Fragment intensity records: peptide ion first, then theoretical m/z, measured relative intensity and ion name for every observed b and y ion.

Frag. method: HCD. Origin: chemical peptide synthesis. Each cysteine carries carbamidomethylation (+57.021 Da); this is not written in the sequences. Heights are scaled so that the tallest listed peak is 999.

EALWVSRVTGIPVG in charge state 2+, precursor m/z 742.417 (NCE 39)
175.108 <143> <y2>
201.087 <314> <b2>
272.160 <999> <y3>
314.171 <157> <b3>
500.250 <98> <b4>
599.319 <38> <b5>
686.351 <19> <b6>
842.452 <103> <b7>
885.515 <157> <y9>
941.520 <22> <b8>
984.584 <264> <y10>
1042.568 <27> <b9>
1099.589 <475> <b10>
1170.663 <144> <y11>
1212.674 <239> <b11>

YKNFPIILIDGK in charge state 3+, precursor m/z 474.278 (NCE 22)
136.074 <124> <imm. Y>
147.113 <96> <y1>
204.134 <180> <y2>
273.168 <154> <y5++>
319.161 <196> <y3>
325.668 <473> <b5++>
329.710 <316> <y6++>
382.211 <462> <b6++>
432.245 <612> <y4>
434.779 <92> <y8++>
438.753 <236> <b7++>
545.329 <879> <y5>
629.382 <89> <y11++>
650.330 <147> <b5>
658.413 <999> <y6>
763.414 <578> <b6>
771.497 <124> <y7>
876.498 <202> <b7>

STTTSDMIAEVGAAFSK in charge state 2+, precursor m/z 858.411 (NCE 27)
147.113 <33> <y1>
189.087 <72> <b2>
234.145 <141> <y2>
381.213 <124> <y3>
391.182 <26> <b4>
452.250 <122> <y4>
523.287 <86> <y5>
580.309 <408> <y6>
593.241 <84> <b6>
679.377 <273> <y7>
808.420 <315> <y8>
837.366 <56> <b8>
879.457 <999> <y9>
992.541 <488> <y10>
1123.582 <256> <y11>
1136.514 <34> <b11>
1238.609 <324> <y12>
1325.641 <380> <y13>
1426.688 <179> <y14>
1527.736 <80> <y15>

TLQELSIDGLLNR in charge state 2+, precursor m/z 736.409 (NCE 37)
175.119 <147> <y1>
215.139 <210> <b2>
289.162 <91> <y2>
343.198 <147> <b3>
344.193 <19> <y6++>
402.246 <113> <y3>
444.251 <21> <y8++>
472.240 <105> <b4>
515.330 <38> <y4>
572.352 <999> <y5>
585.324 <8> <b5>
672.356 <3> <b6>
687.378 <380> <y6>
800.462 <203> <y7>
887.495 <620> <y8>
1000.579 <337> <y9>
1129.621 <252> <y10>
1257.680 <107> <y11>

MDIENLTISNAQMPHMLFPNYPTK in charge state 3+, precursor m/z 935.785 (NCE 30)
147.113 <62> <y1>
247.075 <860> <b2>
345.213 <849> <y3>
360.159 <399> <b3>
489.201 <187> <b4>
508.277 <209> <y4>
603.244 <157> <b5>
624.316 <68> <y10++>
672.842 <232> <y11++>
716.328 <173> <b6>
719.372 <992> <y6>
738.362 <183> <y12++>
802.392 <59> <y13++>
837.910 <80> <y14++>
866.441 <437> <y7>
894.932 <196> <y15++>
930.460 <191> <b8>
938.448 <608> <y16++>
979.525 <199> <y8>
994.990 <281> <y17++>
1045.514 <515> <y18++>
1102.056 <89> <y19++>
1110.565 <220> <y9>
1159.077 <82> <y20++>
1247.624 <92> <y10>
1344.677 <999> <y11>
1475.717 <227> <y12>
1603.776 <70> <y13>

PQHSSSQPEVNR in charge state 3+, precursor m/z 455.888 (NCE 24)
175.119 <9> <y1>
226.119 <14> <b2>
269.124 <59> <b5++>
289.162 <42> <y2>
307.666 <679> <y5++>
312.640 <49> <b6++>
363.178 <91> <b3>
376.670 <297> <b7++>
388.230 <125> <y3>
425.196 <12> <b8++>
450.210 <342> <b4>
489.717 <24> <b9++>
517.273 <97> <y4>
537.242 <44> <b5>
539.252 <10> <b10++>
570.773 <17> <y10++>
614.326 <999> <y5>
624.274 <73> <b6>
752.332 <169> <b7>

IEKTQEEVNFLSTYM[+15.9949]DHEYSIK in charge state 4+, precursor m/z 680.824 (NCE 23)
147.113 <96> <y1>
243.134 <124> <b2>
429.714 <151> <b7++>
479.248 <158> <b8++>
501.566 <42> <y12+++>
536.269 <119> <b9++>
550.589 <79> <y13+++>
588.603 <51> <y14+++>
609.804 <173> <b10++>
651.787 <134> <y10++>
666.346 <83> <b11++>
695.303 <999> <y11++>
729.378 <53> <b6>
751.845 <668> <y12++>
776.394 <53> <y6>
825.379 <390> <y13++>
826.721 <175> <y20+++>
858.420 <253> <b7>
869.735 <116> <y21+++>
882.401 <517> <y14++>
931.935 <77> <y15++>
957.489 <99> <b8>
1071.532 <68> <b9>

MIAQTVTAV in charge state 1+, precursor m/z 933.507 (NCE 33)
118.086 <15> <y1>
189.123 <56> <y2>
245.132 <999> <b2>
290.171 <98> <y3>
316.169 <564> <b3>
444.228 <270> <b4>
490.287 <20> <y5>
545.275 <340> <b5>
618.346 <13> <y6>
644.344 <54> <b6>
745.391 <34> <b7>
816.428 <13> <b8>

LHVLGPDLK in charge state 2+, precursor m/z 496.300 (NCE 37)
147.113 <224> <y1>
251.150 <999> <b2>
260.197 <397> <y2>
350.219 <407> <b3>
375.224 <23> <y3>
439.758 <93> <y8++>
463.303 <26> <b4>
472.277 <124> <y4>
520.324 <37> <b5>
529.298 <287> <y5>
642.382 <260> <y6>
732.404 <36> <b7>
741.451 <257> <y7>
878.509 <11> <y8>

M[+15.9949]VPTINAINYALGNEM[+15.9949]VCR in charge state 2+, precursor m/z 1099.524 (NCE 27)
175.119 <61> <y1>
247.111 <242> <b2>
335.150 <176> <y2>
344.164 <39> <b3>
434.218 <77> <y3>
445.212 <82> <b4>
558.296 <109> <b5>
581.253 <81> <y4>
672.339 <71> <b6>
710.296 <89> <y5>
743.376 <135> <b7>
824.339 <100> <y6>
856.460 <133> <b8>
881.360 <599> <y7>
970.503 <60> <b9>
976.472 <999> <y17++>
994.444 <342> <y8>
1065.482 <428> <y9>
1133.566 <63> <b10>
1204.603 <52> <b11>
1228.545 <280> <y10>
1317.687 <42> <b12>
1342.588 <552> <y11>
1455.672 <260> <y12>
1526.709 <161> <y13>
1640.752 <306> <y14>
1753.836 <51> <y15>
1951.936 <167> <y17>

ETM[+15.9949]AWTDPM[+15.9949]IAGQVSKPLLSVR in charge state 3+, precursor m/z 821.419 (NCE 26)
175.119 <39> <y1>
231.098 <25> <b2>
361.219 <26> <y3>
378.133 <68> <b3>
449.170 <98> <b4>
592.362 <56> <y11++>
627.880 <45> <y12++>
635.249 <45> <b5>
684.440 <148> <y6>
757.940 <24> <y14++>
806.466 <879> <y15++>
863.980 <347> <y16++>
899.567 <68> <y8>
914.503 <999> <y17++>
998.636 <44> <y9>
1007.543 <455> <y18++>
1043.062 <234> <y19++>
1116.579 <23> <y20++>
1126.694 <28> <y10>
1183.716 <74> <y11>
1254.753 <39> <y12>

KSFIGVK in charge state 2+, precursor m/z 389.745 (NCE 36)
147.113 <999> <y1>
216.134 <80> <b2>
246.181 <272> <y2>
303.203 <753> <y3>
363.203 <35> <b3>
416.287 <298> <y4>
476.287 <83> <b4>
533.308 <85> <b5>
563.355 <114> <y5>
650.387 <372> <y6>

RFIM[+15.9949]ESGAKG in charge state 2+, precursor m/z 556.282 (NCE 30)
204.134 <559> <y2>
275.171 <76> <y3>
304.177 <19> <b2>
332.193 <63> <y4>
347.173 <21> <b5++>
390.689 <15> <b6++>
417.261 <69> <b3>
419.225 <146> <y5>
454.718 <19> <b8++>
518.766 <33> <b9++>
548.267 <139> <y6>
564.296 <70> <b4>
693.339 <132> <b5>
695.303 <15> <y7>
780.371 <89> <b6>
808.387 <12> <y8>
837.392 <273> <b7>
908.429 <999> <b8>
955.455 <11> <y9>